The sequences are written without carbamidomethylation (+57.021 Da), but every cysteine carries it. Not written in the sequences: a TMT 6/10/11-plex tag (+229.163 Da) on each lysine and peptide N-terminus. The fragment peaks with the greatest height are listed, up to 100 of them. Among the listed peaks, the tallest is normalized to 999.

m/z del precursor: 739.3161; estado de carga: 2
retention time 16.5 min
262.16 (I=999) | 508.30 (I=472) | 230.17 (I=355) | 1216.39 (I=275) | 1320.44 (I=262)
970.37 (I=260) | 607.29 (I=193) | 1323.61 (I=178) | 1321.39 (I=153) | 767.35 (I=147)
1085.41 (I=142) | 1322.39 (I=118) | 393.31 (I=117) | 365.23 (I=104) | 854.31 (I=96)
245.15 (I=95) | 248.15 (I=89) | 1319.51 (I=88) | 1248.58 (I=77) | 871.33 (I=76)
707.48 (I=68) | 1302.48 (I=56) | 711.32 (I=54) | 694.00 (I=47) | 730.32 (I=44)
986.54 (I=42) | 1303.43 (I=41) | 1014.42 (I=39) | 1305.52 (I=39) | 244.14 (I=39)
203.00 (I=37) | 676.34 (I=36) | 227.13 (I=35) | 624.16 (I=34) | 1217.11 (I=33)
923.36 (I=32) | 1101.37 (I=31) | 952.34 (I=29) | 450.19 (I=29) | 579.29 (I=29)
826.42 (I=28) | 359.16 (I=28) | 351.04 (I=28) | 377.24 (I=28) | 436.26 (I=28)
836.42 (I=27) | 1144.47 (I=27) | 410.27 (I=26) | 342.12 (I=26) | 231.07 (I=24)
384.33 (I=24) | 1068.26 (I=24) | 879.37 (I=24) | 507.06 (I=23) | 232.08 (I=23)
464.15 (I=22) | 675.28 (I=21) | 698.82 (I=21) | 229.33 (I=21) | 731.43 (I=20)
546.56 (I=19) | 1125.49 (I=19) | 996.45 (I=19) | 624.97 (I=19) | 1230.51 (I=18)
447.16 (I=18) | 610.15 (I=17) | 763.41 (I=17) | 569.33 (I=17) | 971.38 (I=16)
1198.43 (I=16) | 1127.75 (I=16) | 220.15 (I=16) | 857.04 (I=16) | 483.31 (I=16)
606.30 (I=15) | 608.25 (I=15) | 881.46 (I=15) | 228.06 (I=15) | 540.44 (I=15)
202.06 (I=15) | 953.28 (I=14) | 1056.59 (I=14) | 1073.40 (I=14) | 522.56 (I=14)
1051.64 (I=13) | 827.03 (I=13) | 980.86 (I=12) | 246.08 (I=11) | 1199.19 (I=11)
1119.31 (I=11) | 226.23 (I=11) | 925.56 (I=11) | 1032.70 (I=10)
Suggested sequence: YDVCSCSDSR
ID confidence: 99%
PTMs: only the fixed ones
Chemical formula: C55[13C]4H93N16[15N]O23S2
Calculated monoisotopic mass: 1476.6176 Da
Error: +0.0 ppm
Intensity explained: 57%
Protein: von Willebrand factor (Vwf, Q8CIZ8)
Residues: 610-619
Order taken from the database: S9-R10
Peak identities:
| m/z | ion |
|---|---|
| 244.14 | y2-H2O |
| 245.15 | y2-NH3 |
| 262.16 | y2 |
| 359.16 | y3-H2O |
| 365.23 | a1 |
| 377.24 | y3 |
| 393.31 | b1 |
| 436.26 | y7^2+ |
| 464.15 | y4 |
| 508.30 | b2 |
| 579.29 | a3 |
| 607.29 | b3 |
| 608.25 | b3 M+1 |
| 624.16 | y5 |
| 711.32 | y6 |
| 730.32 | precursor-H2O^2+ |
| 767.35 | b4 |
| 826.42 | a5 |
| 836.42 | b5-H2O |
| 854.31 | b5 or y7-NH3 |
| 871.33 | y7 |
| 952.34 | y8-H2O |
| 953.28 | y8-H2O M+1 |
| 970.37 | y8 |
| 971.38 | y8 M+1 |
| 1014.42 | b6 |
| 1085.41 | y9 |
| 1101.37 | b7 |
| 1216.39 | b8 |

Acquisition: Sampled organism(s): Mus musculus. Proteolysis was carried out with trypsin. Data were collected on Orbitrap Eclipse. Low-resolution MS/MS; allow 0.5 m/z on fragment masses.